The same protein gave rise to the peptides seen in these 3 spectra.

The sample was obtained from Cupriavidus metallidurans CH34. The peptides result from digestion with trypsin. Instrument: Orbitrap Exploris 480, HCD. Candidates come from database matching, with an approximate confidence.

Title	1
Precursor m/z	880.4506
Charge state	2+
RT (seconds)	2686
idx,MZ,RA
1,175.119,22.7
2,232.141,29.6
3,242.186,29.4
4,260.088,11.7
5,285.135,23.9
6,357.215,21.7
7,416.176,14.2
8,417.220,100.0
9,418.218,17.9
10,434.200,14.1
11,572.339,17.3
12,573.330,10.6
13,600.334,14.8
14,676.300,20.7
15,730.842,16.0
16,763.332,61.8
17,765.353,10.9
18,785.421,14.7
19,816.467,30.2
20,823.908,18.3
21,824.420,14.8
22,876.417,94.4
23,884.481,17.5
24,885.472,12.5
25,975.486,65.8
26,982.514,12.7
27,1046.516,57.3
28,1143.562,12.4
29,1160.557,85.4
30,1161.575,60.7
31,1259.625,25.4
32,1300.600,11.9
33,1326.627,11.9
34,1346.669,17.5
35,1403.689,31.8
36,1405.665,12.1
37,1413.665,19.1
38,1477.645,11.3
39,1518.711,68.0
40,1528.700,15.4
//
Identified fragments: y1 at 175.119 | y2 at 232.141 | b2 at 242.186 | int DGS at 260.088 | b3 at 357.215 | y5 at 417.220 | a6 at 572.339 | b6 at 600.334 | y8 at 676.300 | y9 at 763.332 | b8 at 785.421 | y18++ at 823.908 | y10 at 876.417 | b9 at 884.481 | y11 at 975.486 | y12 at 1046.516 | y13 at 1160.557 | y14 at 1259.625 | y15 at 1346.669 | y16 at 1403.689 | y17 at 1518.711
Assignment: LKDGSVNAVLSSGDGGAGR (near certain)

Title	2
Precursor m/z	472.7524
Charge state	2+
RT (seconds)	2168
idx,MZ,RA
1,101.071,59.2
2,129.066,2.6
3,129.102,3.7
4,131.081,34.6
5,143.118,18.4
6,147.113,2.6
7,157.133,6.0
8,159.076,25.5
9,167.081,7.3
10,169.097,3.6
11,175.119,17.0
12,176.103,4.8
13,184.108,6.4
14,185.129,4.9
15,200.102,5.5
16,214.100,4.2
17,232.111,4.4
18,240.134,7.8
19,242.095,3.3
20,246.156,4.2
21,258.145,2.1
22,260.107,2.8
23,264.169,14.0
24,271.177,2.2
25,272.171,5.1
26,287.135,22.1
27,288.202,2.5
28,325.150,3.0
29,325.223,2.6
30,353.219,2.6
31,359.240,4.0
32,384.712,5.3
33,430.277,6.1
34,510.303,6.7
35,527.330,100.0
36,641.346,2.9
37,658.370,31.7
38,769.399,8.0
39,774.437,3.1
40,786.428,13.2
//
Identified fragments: Q immonium at 101.071 | a2 at 131.081 | int AI-CO at 157.133 | b2 at 159.076 | int PA at 169.097 | y1 at 175.119 | int AI at 185.129 | int AQ at 200.102 | int QM-CO at 232.111 | int PAA at 240.134 | int QM at 260.107 | y5++ at 264.169 | y2-NH3 at 271.177 | b3 at 287.135 | y2 at 288.202 | int PAAI at 353.219 | y3 at 359.240 | y4 at 430.277 | y5-NH3 at 510.303 | y5 at 527.330 | y6-NH3 at 641.346 | y6 at 658.370 | y7-NH3 at 769.399 | y7 at 786.428
Assignment: SAQMPAAIR (near certain)

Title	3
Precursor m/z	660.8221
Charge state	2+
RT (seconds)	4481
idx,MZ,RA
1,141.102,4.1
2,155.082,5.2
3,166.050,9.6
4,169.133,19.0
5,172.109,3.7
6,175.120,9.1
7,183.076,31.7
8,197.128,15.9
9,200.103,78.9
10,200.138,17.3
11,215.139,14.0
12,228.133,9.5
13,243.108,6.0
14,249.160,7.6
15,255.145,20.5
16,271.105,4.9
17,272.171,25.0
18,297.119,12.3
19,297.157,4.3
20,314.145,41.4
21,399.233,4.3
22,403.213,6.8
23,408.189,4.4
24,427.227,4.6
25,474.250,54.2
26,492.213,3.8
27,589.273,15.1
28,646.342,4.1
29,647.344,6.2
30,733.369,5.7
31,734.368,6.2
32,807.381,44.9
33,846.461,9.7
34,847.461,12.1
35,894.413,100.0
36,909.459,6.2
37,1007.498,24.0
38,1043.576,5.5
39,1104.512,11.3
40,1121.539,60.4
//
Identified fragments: a2 at 172.109 | y1 at 175.120 | b2-NH3 at 183.076 | b2 at 200.103 | int NL-CO at 200.138 | int NL at 228.133 | int QN at 243.108 | y2-NH3 at 255.145 | y2 at 272.171 | b3-NH3 at 297.119 | b3 at 314.145 | a4 at 399.233 | y3 at 403.213 | b4 at 427.227 | y4 at 474.250 | y5 at 589.273 | y7 at 807.381 | y8 at 894.413 | y9 at 1007.498 | y10-NH3 at 1104.512 | y10 at 1121.539
Assignment: AQNLSFADAMPR (near certain)

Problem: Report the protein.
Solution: TRAP-type C4-dicarboxylate transport system, periplasmic component (Rmet_4846, Q1LDR8).

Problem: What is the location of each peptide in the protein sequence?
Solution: SAQMPAAIR (91-99), AQNLSFADAMPR (203-214), LKDGSVNAVLSSGDGGAGR (215-233).

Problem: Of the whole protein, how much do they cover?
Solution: The peptides cover 40 of the 351 residues, i.e. 11%.